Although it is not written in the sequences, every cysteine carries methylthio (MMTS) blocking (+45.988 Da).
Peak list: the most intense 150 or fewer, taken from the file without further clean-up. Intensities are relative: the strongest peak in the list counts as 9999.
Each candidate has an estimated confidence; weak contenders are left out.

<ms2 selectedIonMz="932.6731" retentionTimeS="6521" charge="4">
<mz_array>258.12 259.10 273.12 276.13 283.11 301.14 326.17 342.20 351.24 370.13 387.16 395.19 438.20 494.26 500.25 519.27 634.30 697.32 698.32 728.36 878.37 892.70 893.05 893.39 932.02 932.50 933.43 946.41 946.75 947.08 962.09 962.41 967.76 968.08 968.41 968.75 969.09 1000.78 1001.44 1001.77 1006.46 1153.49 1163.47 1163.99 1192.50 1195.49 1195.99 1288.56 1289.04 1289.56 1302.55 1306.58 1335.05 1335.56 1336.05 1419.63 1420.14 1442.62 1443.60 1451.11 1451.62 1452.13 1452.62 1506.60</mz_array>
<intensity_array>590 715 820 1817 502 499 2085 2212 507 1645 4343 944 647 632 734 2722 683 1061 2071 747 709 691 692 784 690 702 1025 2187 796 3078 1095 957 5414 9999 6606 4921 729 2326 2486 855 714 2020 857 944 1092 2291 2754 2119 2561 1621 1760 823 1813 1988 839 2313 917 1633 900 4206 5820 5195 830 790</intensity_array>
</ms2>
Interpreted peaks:
b3	259.10
internal SGQ	273.12
internal VPE	326.17
internal IEV	342.20
b4-NH3	370.13
b4	387.16
b5	500.25
y5	519.27
y6	634.30
y12(2+)	698.32
b7	728.36
y8	878.37
y27(3+)	967.76
y28(3+)	1000.78
y9	1006.46
y10	1153.49
y22(2+)	1195.49
y22(2+) 13C	1195.99
y24(2+)	1288.56
y27-NH3(2+)	1442.62
y27(2+)	1451.11
y27(2+) 13C	1451.62
y27(2+) 13C2	1452.13
y27(2+) 13C3	1452.62
Leading candidate: NSGQIEVVPEVSVSSSHSSVSSCLEM[Oxidation]KDEDGLDSK
Confidence: probable, 90%
Modifications: oxidation on M26 | Explained intensity: 46% | Bonds covered: 13 of 34 | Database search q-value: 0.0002 | Organism: Homo sapiens | Precursor neutral mass: 3726.663 Da | Order not shown by the fragments: N1-G3, E6-V7, P9-V11, S12-V13, S14-C23, L24-E25, D28-E29, G31-K35

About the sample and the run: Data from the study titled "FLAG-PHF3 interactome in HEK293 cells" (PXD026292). Sample: Homo sapiens. Sample details: strain: HEK293T; material: cells (anti-FLAG immunoprecipitate); time: 48 h after transfection; extract: glycine eluate, trypsin digest. Enzyme: trypsin. Instrument: Q Exactive (fragmentation by HCD).